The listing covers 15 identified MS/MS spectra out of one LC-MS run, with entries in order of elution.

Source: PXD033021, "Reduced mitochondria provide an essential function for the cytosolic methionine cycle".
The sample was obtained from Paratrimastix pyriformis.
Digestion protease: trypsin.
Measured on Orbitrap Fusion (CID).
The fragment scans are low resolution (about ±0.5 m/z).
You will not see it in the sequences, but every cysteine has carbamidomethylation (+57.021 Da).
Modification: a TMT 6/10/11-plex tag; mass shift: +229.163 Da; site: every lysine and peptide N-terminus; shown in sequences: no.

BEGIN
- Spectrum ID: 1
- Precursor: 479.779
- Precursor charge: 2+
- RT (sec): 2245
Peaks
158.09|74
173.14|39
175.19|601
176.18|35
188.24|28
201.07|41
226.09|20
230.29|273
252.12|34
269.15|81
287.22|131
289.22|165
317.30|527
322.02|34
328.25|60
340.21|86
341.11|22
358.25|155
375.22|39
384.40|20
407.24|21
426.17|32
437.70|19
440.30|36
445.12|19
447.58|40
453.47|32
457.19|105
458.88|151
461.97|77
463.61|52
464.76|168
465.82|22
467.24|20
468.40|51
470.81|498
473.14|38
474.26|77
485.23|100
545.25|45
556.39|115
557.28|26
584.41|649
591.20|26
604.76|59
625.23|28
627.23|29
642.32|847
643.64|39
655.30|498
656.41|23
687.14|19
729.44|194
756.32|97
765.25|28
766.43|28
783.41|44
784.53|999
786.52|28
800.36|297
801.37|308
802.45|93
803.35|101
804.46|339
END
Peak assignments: 175.19 [y1 +R] | 375.22 [y3 +AE] | 474.26 [y4 +V] | 545.25 [y5 +A] | 642.32 [y6 +P] | 317.30 [b1 +S] | 485.23 [b3 +PA] | 584.41 [b4 +V] | 655.30 [b5 +A] | 784.53 [b6 +E] | 158.09 [y1-NH3] | 287.22 [y2-NH3] | 358.25 [y3-NH3] | 467.24 [b3-H2O] | 766.43 [b6-H2O] | 289.22 [a1] | 556.39 [a4] | 457.19 [a3 or y4-NH3] | 470.81 [prec-H2O++] | 656.41 [b5 isotope]
Suggested sequence: SPAVAER
How sure: 99%
Modified residues: only the fixed ones
Neutral mass: 957.543 Da

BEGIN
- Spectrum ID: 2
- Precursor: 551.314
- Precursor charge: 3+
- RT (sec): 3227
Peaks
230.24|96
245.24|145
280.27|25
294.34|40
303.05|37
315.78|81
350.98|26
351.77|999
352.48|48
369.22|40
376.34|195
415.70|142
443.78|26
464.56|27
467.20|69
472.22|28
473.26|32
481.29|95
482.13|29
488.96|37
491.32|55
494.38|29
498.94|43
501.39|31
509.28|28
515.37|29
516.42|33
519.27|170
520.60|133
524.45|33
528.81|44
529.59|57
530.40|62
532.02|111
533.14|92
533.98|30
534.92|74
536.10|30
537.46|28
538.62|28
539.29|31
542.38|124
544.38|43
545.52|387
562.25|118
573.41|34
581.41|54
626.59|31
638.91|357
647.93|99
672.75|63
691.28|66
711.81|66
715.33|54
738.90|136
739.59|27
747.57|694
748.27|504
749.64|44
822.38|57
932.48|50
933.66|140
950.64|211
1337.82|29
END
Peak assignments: 376.34 [y1 +K] | 491.32 [y2 +D] | 562.25 [y3 +A] | 691.28 [y4 +E] | 822.38 [y5 +M] | 950.64 [y6 +Q] | 294.34 [b1++ +K] | 351.77 [b2++ +D] | 415.70 [b3++ +Q] | 481.29 [b4++ +M] | 581.41 [b6++ +EA] | 638.91 [b7++ +D] | 473.26 [y2-H2O] | 544.38 [y3-H2O] | 932.48 [y6-H2O] | 545.52 [prec-H2O+++]
Suggested sequence: KDQMEADK
How sure: 99%
Modified residues: only the fixed ones
Neutral mass: 1650.920 Da

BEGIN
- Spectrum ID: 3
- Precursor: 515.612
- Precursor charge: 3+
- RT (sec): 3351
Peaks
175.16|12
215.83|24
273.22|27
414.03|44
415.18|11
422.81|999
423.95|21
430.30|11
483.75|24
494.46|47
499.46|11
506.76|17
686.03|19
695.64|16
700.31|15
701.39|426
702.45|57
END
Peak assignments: 215.83 [y3++ +VRR] | 273.22 [y4++ +D] | 422.81 [y7++ +PSD] | 701.39 [b5] | 702.45 [b5 isotope]
Suggested sequence: VAVSDPSDDVRR
How sure: 90%
Modified residues: only the fixed ones
Neutral mass: 1543.814 Da

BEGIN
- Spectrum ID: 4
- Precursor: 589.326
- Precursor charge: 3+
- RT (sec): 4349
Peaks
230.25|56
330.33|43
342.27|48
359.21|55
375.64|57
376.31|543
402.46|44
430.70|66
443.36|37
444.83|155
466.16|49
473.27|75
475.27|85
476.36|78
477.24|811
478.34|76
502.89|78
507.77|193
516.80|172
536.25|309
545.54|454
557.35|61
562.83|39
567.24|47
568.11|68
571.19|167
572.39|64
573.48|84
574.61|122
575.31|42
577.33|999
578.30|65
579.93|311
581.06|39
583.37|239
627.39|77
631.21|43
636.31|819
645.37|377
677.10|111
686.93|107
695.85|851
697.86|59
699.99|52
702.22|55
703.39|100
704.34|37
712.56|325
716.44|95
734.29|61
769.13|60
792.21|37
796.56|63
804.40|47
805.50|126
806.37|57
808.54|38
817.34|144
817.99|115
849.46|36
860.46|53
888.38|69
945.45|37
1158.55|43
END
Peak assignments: 376.31 [y1 +K] | 477.24 [y2 +T] | 677.10 [y4 +SL] | 734.29 [y5 +G] | 817.34 [b7] | 888.38 [b8 +A] | 444.83 [b8++] | 945.45 [b9 +G] | 473.27 [b9++] | 516.80 [b10++ +S] | 545.54 [b11++ +G] | 645.37 [b13++ +SL] | 695.85 [b14++ +T] | 716.44 [y5-H2O] | 804.40 [y6-NH3] | 507.77 [b10-H2O++] | 536.25 [b11-H2O++] | 636.31 [b13-H2O++] | 686.93 [b14-H2O++] | 475.27 [y8++ or a3] | 579.93 [b12-H2O++ or y11-H2O++] | 583.37 [prec-H2O+++] | 478.34 [y2 isotope]
Suggested sequence: EGSSGGLAGSGSLTK
How sure: 99%
Modified residues: only the fixed ones
Neutral mass: 1764.956 Da

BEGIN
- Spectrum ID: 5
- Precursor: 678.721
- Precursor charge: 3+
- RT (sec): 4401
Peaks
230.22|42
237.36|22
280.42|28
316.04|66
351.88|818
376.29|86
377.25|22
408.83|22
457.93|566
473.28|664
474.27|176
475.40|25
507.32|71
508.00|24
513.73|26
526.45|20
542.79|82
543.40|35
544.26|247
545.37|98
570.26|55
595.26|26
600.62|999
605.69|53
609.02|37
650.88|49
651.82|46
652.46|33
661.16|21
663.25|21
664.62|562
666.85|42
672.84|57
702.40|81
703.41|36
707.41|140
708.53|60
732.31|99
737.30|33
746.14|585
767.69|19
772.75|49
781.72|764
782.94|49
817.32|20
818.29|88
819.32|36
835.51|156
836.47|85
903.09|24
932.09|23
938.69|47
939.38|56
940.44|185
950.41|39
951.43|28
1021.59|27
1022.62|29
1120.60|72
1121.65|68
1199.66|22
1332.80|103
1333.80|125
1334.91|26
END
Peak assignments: 376.29 [y1 +K] | 473.28 [y2 +P] | 544.26 [y3 +A] | 707.41 [y4 +Y] | 835.51 [y5 +Q] | 950.41 [y6 +D] | 1021.59 [y7 +A] | 1120.60 [y8 +V] | 1332.80 [y10 +PD] | 666.85 [y10++] | 702.40 [b2 +KD] | 351.88 [b2++] | 457.93 [b4++ +PD] | 507.32 [b5++ +V] | 542.79 [b6++ +A] | 1199.66 [b7 +D] | 600.62 [b7++] | 664.62 [b8++ +Q] | 746.14 [b9++ +Y] | 781.72 [b10++ +A] | 377.25 [y1 isotope] | 474.27 [y2 isotope] | 545.37 [y3 isotope] | 703.41 [b2 isotope] | 708.53 [y4 isotope] | 836.47 [y5 isotope] | 951.43 [y6 isotope]
Suggested sequence: KDPDVADQYAPK
How sure: 99%
Modified residues: only the fixed ones
Neutral mass: 2033.141 Da

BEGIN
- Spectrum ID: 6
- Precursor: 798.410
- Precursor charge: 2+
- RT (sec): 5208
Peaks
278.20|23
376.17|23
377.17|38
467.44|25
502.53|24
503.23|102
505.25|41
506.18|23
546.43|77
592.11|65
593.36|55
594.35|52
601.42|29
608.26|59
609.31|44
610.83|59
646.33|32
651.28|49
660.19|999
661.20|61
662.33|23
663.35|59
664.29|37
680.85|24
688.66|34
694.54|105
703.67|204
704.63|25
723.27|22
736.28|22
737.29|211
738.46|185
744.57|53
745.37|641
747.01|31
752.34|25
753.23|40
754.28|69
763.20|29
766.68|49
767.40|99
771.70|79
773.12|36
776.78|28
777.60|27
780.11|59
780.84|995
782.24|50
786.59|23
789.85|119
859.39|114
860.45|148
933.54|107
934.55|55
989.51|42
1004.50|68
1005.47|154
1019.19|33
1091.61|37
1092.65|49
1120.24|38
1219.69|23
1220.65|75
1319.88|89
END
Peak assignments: 278.20 [y3 +STA] | 377.17 [y4 +V] | 505.25 [y5 +Q] | 592.11 [y6 +S] | 663.35 [y7 +A] | 859.39 [y9 +PV] | 608.26 [b4] | 737.29 [b5 +E] | 933.54 [b7 +PV] | 1004.50 [b8 +A] | 1091.61 [b9 +S] | 1219.69 [b10 +Q] | 646.33 [y7-NH3] | 745.37 [y8-NH3] | 934.55 [b7 isotope]
Suggested sequence: SAGYEPVASQVSTA
How sure: 99%
Modified residues: only the fixed ones
Neutral mass: 1594.805 Da

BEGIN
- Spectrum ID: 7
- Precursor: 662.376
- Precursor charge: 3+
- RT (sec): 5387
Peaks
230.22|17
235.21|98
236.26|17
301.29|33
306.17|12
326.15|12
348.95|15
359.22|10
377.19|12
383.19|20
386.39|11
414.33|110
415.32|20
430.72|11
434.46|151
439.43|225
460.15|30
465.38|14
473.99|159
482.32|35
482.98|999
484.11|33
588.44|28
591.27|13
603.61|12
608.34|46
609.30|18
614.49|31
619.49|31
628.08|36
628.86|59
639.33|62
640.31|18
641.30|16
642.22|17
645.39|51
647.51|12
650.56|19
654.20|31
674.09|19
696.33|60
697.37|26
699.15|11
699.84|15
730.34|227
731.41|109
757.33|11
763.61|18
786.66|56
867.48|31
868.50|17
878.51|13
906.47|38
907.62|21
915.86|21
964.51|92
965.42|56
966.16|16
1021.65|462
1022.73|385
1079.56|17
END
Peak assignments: 460.15 [y4] | 730.34 [y7 +AAQ] | 867.48 [y8 +H] | 434.46 [y8++] | 964.51 [y9 +P] | 482.98 [y9++] | 645.39 [y12++ +PLD] | 786.66 [y15++ +PQG] | 301.29 [b1 +A] | 414.33 [b2 +I] | 639.33 [b4 +PQ] | 696.33 [b5 +G] | 906.47 [b7 +PL] | 1021.65 [b8 +D] | 473.99 [y9-H2O++] | 619.49 [b10-H2O++] | 415.32 [b2 isotope] | 640.31 [b4 isotope] | 697.37 [b5 isotope] | 731.41 [y7 isotope] | 868.50 [y8 isotope] | 907.62 [b7 isotope] | 965.42 [y9 isotope]
Suggested sequence: AIPQGPLDPHAAQTLAR
How sure: 99%
Modified residues: only the fixed ones
Neutral mass: 1984.106 Da

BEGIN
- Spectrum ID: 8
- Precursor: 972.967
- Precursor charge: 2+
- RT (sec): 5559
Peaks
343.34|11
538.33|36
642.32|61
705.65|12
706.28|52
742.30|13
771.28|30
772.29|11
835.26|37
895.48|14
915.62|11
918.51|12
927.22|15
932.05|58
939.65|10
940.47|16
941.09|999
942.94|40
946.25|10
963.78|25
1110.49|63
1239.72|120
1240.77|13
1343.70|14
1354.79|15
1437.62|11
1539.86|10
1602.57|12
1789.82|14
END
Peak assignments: 538.33 [y4] | 1110.49 [y9] | 1239.72 [y10 +E] | 706.28 [b4] | 963.78 [prec-H2O++] | 1240.77 [y10 isotope]
Suggested sequence: LTM(ox)DEPCSVEYISR
How sure: 90%
Modified residues: oxidation on M3
Neutral mass: 1943.919 Da

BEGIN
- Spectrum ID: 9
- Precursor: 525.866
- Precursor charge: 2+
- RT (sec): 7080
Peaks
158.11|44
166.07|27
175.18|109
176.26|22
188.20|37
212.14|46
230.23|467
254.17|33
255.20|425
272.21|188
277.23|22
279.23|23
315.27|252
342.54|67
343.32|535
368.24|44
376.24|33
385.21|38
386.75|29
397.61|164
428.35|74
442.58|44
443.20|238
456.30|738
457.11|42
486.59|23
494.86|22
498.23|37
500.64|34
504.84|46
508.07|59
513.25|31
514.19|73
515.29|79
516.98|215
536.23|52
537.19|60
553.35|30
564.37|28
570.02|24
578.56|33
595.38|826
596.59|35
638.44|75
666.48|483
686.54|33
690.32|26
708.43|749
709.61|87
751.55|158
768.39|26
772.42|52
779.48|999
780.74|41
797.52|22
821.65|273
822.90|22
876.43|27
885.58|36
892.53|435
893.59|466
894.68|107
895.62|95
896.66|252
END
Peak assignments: 175.18 [y1 +R] | 272.21 [y2 +P] | 385.21 [y3 +I] | 595.38 [y5 +PL] | 708.43 [y6 +L] | 343.32 [b1 +I] | 456.30 [b2 +L] | 553.35 [b3 +P] | 666.48 [b4 +L] | 779.48 [b5 +I] | 158.11 [y1-NH3] | 254.17 [y2-H2O] | 368.24 [y3-NH3] | 315.27 [a1] | 428.35 [a2] | 638.44 [a4] | 751.55 [a5] | 516.98 [prec-H2O++] | 457.11 [b2 isotope] | 709.61 [y6 isotope]
Suggested sequence: ILPLIPR
How sure: 99%
Modified residues: only the fixed ones
Neutral mass: 1049.717 Da

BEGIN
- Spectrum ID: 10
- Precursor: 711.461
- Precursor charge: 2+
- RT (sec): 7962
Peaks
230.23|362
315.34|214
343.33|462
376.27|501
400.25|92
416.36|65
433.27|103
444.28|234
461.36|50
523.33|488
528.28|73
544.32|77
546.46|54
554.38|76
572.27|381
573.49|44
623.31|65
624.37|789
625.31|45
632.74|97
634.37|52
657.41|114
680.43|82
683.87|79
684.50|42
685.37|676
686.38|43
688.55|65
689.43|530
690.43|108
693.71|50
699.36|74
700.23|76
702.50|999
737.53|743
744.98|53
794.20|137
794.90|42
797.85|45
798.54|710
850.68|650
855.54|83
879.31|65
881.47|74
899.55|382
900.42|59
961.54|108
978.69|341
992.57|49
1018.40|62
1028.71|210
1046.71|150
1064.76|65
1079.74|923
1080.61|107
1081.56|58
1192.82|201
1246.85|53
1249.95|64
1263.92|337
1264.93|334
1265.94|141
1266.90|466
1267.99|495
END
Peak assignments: 376.27 [y1 +K] | 523.33 [y2 +F] | 624.37 [y3 +T] | 737.53 [y4 +L] | 850.68 [y5 +L] | 978.69 [y6 +Q] | 1079.74 [y7 +T] | 343.33 [b1 +L] | 444.28 [b2 +T] | 572.27 [b3 +Q] | 685.37 [b4 +L] | 798.54 [b5 +L] | 899.55 [b6 +T] | 1046.71 [b7 +F] | 961.54 [y6-NH3] | 554.38 [b3-H2O] | 881.47 [b6-H2O] | 1028.71 [b7-H2O] | 315.34 [a1] | 416.36 [a2] | 544.32 [a3] | 657.41 [a4] | 702.50 [prec-H2O++] | 625.31 [y3 isotope] | 686.38 [b4 isotope] | 900.42 [b6 isotope] | 1080.61 [y7 isotope]
Suggested sequence: LTQLLTFK
How sure: 99%
Modified residues: only the fixed ones
Neutral mass: 1420.907 Da

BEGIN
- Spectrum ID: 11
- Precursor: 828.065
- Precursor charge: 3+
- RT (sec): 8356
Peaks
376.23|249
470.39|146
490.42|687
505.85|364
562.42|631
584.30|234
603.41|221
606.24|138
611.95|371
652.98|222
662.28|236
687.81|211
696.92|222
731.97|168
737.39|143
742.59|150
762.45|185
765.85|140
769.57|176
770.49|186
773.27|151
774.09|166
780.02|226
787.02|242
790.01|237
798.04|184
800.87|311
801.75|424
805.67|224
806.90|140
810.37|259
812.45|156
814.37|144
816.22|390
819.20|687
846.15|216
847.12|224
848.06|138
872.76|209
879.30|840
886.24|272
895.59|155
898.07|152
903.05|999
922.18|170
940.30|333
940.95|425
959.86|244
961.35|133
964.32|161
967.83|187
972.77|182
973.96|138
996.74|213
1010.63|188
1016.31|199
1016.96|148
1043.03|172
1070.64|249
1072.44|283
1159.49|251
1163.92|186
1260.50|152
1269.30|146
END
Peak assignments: 886.24 [y7] | 1072.44 [y8 +W] | 1159.49 [y9 +S] | 1260.50 [y10 +T] | 1070.64 [y18++] | 584.30 [b3 +IQL] | 810.37 [b5 +PE] | 1010.63 [b7 +EA] | 505.85 [b7++] | 562.42 [b8++ +I] | 611.95 [b9++ +V] | 662.28 [b10++ +T] | 1016.96 [b16++] | 606.24 [y5-H2O] | 790.01 [b12-H2O++]
Suggested sequence: IQLPEEAIVTSWDM(ox)SSDCR
How sure: 90%
Modified residues: oxidation on M14
Neutral mass: 2481.173 Da

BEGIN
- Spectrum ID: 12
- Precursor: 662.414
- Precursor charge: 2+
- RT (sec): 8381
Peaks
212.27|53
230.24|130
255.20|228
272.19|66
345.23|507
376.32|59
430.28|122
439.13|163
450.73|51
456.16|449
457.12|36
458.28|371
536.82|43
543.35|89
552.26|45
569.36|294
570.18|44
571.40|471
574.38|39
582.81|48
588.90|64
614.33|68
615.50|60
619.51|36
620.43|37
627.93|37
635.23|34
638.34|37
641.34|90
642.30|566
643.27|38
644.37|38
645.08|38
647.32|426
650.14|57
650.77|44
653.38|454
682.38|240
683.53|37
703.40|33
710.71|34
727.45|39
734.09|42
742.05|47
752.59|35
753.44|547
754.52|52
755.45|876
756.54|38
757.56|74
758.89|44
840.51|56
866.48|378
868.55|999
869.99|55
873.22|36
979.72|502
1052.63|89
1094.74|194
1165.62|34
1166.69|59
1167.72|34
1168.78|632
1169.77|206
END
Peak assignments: 272.19 [y2 +PR] | 456.16 [y4 +PS] | 569.36 [y5 +L] | 682.38 [y6 +L] | 753.44 [y7 +A] | 866.48 [y8 +L] | 979.72 [y9 +L] | 345.23 [b1 +D] | 458.28 [b2 +L] | 571.40 [b3 +L] | 642.30 [b4 +A] | 755.45 [b5 +L] | 868.55 [b6 +L] | 1052.63 [b8 +PS] | 255.20 [y2-NH3] | 439.13 [y4-NH3] | 552.26 [y5-NH3] | 430.28 [a2] | 543.35 [a3] | 614.33 [a4] | 727.45 [a5] | 840.51 [a6] | 653.38 [prec-H2O++] | 457.12 [y4 isotope] | 570.18 [y5 isotope] | 643.27 [b4 isotope] | 683.53 [y6 isotope] | 754.52 [y7 isotope] | 756.54 [b5 isotope]
Suggested sequence: DLLALLPSPR
How sure: 99%
Modified residues: only the fixed ones
Neutral mass: 1322.813 Da

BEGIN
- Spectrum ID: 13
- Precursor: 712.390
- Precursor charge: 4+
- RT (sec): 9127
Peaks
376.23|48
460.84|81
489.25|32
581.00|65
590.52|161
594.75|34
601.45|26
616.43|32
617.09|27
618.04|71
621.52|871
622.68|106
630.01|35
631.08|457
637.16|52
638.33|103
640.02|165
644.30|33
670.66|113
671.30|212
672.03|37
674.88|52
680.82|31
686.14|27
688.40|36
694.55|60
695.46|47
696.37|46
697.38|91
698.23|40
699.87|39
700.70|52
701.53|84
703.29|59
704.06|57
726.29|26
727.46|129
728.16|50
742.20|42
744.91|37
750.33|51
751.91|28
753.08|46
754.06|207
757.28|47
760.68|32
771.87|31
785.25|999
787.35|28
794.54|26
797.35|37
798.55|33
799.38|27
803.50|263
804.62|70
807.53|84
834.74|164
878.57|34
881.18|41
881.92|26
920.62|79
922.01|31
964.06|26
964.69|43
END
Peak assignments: 671.30 [y11++] | 727.46 [y12++ +L] | 785.25 [y13++ +D] | 834.74 [y14++ +V] | 621.52 [b3 +DYL] | 807.53 [b5 +EG] | 920.62 [b6 +L] | 460.84 [b6++] | 590.52 [b9++ +GDS] | 640.02 [b10++ +V] | 697.38 [b11++ +D] | 754.06 [b12++ +L] | 803.50 [b13++ +V] | 622.68 [b3 isotope]
Suggested sequence: DYLEGLGDSVDLVPIAGYLGHGK
How sure: 90%
Modified residues: only the fixed ones
Neutral mass: 2845.531 Da

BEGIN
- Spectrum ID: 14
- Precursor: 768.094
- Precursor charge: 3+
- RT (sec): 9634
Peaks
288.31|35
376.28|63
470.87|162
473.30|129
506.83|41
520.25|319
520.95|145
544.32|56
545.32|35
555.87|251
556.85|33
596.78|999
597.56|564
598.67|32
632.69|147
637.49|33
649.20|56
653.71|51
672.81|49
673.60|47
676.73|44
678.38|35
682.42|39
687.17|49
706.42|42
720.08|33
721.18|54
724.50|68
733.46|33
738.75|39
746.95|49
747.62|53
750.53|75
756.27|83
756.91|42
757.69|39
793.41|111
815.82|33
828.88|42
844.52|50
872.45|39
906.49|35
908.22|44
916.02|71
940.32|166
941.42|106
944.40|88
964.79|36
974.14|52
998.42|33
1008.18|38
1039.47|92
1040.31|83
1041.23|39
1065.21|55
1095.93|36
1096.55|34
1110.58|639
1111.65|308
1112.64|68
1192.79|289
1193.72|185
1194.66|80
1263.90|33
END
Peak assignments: 288.31 [y2 +LR] | 473.30 [y4 +GQ] | 544.32 [y5 +A] | 1192.79 [y11] | 596.78 [y11++] | 1263.90 [y12 +A] | 632.69 [y12++] | 793.41 [b5] | 940.32 [b6 +F] | 470.87 [b6++] | 1039.47 [b7 +V] | 520.25 [b7++] | 1110.58 [b8 +A] | 555.87 [b8++] | 944.40 [b16++] | 1008.18 [b17++ +Q] | 756.91 [b12-H2O++] | 906.49 [b15-H2O++] | 941.42 [b6 isotope] | 1111.65 [b8 isotope] | 1193.72 [y11 isotope]
Suggested sequence: SAEEFFVAPPLLVEAGQLR
How sure: 99%
Modified residues: only the fixed ones
Neutral mass: 2301.260 Da

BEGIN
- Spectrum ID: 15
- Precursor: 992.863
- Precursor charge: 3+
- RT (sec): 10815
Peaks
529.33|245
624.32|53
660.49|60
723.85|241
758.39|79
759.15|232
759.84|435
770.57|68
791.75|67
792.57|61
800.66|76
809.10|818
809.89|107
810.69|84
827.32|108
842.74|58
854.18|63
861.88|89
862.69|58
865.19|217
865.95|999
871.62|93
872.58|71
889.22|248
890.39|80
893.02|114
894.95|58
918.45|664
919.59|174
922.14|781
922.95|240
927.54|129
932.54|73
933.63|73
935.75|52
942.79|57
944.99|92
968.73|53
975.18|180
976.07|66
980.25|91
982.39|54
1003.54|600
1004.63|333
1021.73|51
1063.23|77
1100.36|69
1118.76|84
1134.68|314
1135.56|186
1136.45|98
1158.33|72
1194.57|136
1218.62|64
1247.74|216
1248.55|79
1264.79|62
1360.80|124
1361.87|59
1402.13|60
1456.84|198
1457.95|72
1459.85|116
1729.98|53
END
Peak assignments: 1003.54 [y8] | 1134.68 [y9 +M] | 1247.74 [y10 +L] | 624.32 [y10++] | 1360.80 [y11 +L] | 1459.85 [y12 +V] | 932.54 [b6] | 1118.76 [b8 +SV] | 723.85 [b12++] | 759.84 [b13++ +A] | 809.10 [b14++ +V] | 1729.98 [b15 +L] | 865.95 [b15++] | 922.14 [b16++ +L] | 660.49 [y5-NH3] | 871.62 [y16-H2O++ or y7-H2O] | 1004.63 [y8 isotope] | 1135.56 [y9 isotope] | 1248.55 [y10 isotope] | 1361.87 [y11 isotope]
Suggested sequence: FLENQASVVDGGAVLLMNPDEFLLR
How sure: 90%
Modified residues: only the fixed ones
Neutral mass: 2975.567 Da